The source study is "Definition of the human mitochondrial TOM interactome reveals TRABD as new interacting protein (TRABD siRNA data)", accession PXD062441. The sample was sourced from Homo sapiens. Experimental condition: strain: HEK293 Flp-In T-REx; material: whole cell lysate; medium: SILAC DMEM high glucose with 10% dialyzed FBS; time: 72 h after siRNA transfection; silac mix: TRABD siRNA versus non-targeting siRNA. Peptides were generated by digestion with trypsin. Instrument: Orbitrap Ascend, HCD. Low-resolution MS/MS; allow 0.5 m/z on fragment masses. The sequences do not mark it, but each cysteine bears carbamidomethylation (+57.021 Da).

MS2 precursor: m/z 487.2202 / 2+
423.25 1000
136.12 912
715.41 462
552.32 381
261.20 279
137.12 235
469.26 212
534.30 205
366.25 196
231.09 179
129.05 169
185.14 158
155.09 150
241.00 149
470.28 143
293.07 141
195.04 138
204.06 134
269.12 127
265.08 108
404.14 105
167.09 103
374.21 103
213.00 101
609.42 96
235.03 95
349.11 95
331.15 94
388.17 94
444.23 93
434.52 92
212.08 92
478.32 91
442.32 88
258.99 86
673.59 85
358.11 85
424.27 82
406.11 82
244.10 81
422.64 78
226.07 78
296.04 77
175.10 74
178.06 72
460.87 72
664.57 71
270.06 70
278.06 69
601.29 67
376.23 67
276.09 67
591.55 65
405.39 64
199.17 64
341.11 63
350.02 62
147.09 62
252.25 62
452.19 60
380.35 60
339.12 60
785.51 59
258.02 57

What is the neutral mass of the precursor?
972.426 Da [(m/z − 1.00728) × 2].

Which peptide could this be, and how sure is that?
{"EEYEGPNK[Label:13C(6)15N(2)]": "confident"}

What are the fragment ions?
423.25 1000 [y(4)]
136.12 912 [Imm-Y]
715.41 462 [y(6)]
552.32 381 [y(5)]
261.20 279 [none]
137.12 235 [none]
469.26 212 [none]
534.30 205 [y(5)-H2O]
366.25 196 [y(3)]
231.09 179 [a(2)]
129.05 169 [none]
185.14 158 [none]
155.09 150 [y(1)]
241.00 149 [b(2)-H2O]
470.28 143 [none]
293.07 141 [none]
195.04 138 [none]
204.06 134 [none]
269.12 127 [y(2)]
265.08 108 [none]
404.14 105 [b(3)-H2O]
167.09 103 [none]
374.21 103 [none]
213.00 101 [none]
609.42 96 [none]
235.03 95 [none]
349.11 95 [none]
331.15 94 [none]
388.17 94 [none]
444.23 93 [none]
434.52 92 [none]
212.08 92 [none]
478.32 91 [p-H2O²⁺]
442.32 88 [none]
258.99 86 [b(2)]
673.59 85 [none]
358.11 85 [none]
424.27 82 [y(4) isotope]
406.11 82 [none]
244.10 81 [none]
422.64 78 [none]
226.07 78 [none]
296.04 77 [none]
175.10 74 [none]
178.06 72 [none]
460.87 72 [none]
664.57 71 [none]
270.06 70 [none]
278.06 69 [none]
601.29 67 [none]
376.23 67 [none]
276.09 67 [none]
591.55 65 [none]
405.39 64 [none]
199.17 64 [none]
341.11 63 [none]
350.02 62 [none]
147.09 62 [none]
252.25 62 [y(2)-NH3]
452.19 60 [none]
380.35 60 [none]
339.12 60 [none]
785.51 59 [none]
258.02 57 [none]

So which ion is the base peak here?
m/z 423.25 = y(4); the last 4 residues (GPNK), charge 1+.